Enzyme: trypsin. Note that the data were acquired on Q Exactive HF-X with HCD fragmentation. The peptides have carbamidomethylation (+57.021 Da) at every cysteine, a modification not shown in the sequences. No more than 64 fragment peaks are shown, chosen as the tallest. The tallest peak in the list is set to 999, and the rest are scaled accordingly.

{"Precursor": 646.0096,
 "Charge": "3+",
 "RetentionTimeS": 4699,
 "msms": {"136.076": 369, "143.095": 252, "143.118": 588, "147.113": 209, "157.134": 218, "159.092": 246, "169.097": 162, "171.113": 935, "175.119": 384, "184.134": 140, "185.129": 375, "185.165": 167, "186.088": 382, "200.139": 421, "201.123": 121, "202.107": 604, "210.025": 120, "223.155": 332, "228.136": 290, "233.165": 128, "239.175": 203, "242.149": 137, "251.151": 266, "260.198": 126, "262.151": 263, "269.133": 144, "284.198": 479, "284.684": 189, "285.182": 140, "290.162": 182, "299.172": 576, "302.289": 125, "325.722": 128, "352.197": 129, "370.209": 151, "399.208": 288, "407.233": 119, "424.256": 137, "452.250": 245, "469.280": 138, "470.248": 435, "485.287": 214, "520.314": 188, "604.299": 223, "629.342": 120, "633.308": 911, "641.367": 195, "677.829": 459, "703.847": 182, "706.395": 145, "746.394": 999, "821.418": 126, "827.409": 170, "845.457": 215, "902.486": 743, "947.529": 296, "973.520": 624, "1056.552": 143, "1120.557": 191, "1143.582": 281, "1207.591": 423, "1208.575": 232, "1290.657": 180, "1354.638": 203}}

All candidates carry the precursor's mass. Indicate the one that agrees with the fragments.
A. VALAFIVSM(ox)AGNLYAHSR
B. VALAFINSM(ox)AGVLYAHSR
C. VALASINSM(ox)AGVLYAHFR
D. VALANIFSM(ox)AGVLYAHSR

D fits best. A count of matched b and y ions gives 8 for A, 14 for B, 3 for C and 16 for D.

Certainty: 0.99
Assigned peaks:
m/z 136.076: imm(Y)
m/z 143.118: a2+
m/z 157.134: AL-CO internal
m/z 171.113: b2+
m/z 175.119: y1+
m/z 185.129: AL internal
m/z 186.088: AN internal
m/z 200.139: NI-CO internal
m/z 228.136: NI internal
m/z 262.151: y2+
m/z 284.198: b3+
m/z 299.172: LAN internal
m/z 370.209: ALAN internal
m/z 399.208: y3+
m/z 452.250: b5-NH3+
m/z 469.280: b5+
m/z 470.248: y4+
m/z 604.299: y11++
m/z 633.308: y5+
m/z 677.829: y12++
m/z 746.394: y6+
m/z 845.457: y7+
m/z 902.486: y8+
m/z 973.520: y9+
m/z 1056.552: y10-CH4SO+
m/z 1120.557: y10+
m/z 1207.591: y11+
m/z 1290.657: y12-CH4SO+
Likely interfering peptide: HITPLGGFPHYGEINEDWLM(ox)LK/4 at m/z 646.57, with y1+ 147.113, b2+ 251.151, y2+ 260.198, b3+ 352.197, y3+ 407.233, y4+ 520.314, y5+ 706.395, y6+ 821.418